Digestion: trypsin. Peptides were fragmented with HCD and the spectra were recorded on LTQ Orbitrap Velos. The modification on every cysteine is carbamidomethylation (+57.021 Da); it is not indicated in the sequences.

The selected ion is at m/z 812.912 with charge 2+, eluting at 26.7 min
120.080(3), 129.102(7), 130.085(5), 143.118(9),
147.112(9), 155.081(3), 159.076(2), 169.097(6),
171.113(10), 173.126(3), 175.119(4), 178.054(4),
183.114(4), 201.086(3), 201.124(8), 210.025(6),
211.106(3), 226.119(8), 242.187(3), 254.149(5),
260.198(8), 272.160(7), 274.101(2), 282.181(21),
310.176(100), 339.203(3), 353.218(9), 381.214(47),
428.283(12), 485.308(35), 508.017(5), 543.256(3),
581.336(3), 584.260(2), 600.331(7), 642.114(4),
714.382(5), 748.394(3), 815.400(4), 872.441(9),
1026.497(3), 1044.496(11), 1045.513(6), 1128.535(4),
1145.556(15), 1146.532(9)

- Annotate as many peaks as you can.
  147.112  y1
260.198  y2
428.283  y4
485.308  y5
600.331  y6
714.382  y7
872.441  y9
1044.496  y11
1145.556  y12
211.106  b2
310.176  b3
381.214  b4
581.336  b6
129.102  y1-H2O
130.085  y1-NH3
242.187  y2-H2O
1026.497  y11-H2O
1128.535  y12-NH3
748.394  y16-H2O++
183.114  a2
282.181  a3
353.218  a4
143.118  internal VA-CO
155.081  internal GP
159.076  internal TG
169.097  internal PA
171.113  internal VA
173.126  internal VT-CO
201.124  internal VT
226.119  internal GPA
254.149  internal AVT-H2O
272.160  internal AVT
274.101  internal TGD
339.203  internal GPAL

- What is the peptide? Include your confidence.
  [Gln->pyro-Glu]-QVVAVTGDGTNDGPALK
Chance of being right: 0.99

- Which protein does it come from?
  Plasma membrane calcium-transporting ATPase 2 (Atp2b2, Q9R0K7), residues 768 to 784; it is shared, with other genes numbering 3.

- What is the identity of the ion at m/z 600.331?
  The signal at m/z 600.331 is annotated y6: the last 6 residues (DGPALK), charge 1+.

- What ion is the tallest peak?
  The ion b3 accounts for m/z 310.176: the first 3 residues (QVV), charge 1+.